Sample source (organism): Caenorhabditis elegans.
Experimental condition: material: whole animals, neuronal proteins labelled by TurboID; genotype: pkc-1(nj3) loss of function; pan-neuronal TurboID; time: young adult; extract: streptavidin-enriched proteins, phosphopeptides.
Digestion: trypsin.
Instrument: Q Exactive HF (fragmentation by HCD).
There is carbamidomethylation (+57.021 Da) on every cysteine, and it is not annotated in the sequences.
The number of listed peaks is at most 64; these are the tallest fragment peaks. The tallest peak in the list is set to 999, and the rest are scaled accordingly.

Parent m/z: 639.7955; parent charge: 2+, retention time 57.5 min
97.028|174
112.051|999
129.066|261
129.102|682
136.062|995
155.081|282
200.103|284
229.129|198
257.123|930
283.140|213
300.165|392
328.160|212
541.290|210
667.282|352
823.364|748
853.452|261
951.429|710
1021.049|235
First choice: GAAGAGAGVAANS[Phospho]PK (probable)
Modified residues: phosphorylation on S13 | Elemental formula: C49H84N17O21P | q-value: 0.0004 | Protein match: Uncharacterized protein (CELE_F36H12.4, O76717) | Species: Caenorhabditis elegans
Marked peaks: 667.282 = y6+; 823.364 = y8+; 951.429 = y10+; 129.066 = b2+; 200.103 = b3+; 257.123 = b4+; 328.160 = b5+; 129.102 = y1-H2O+; 853.452 = y10-H3PO4+; 229.129 = a4+; 300.165 = a5+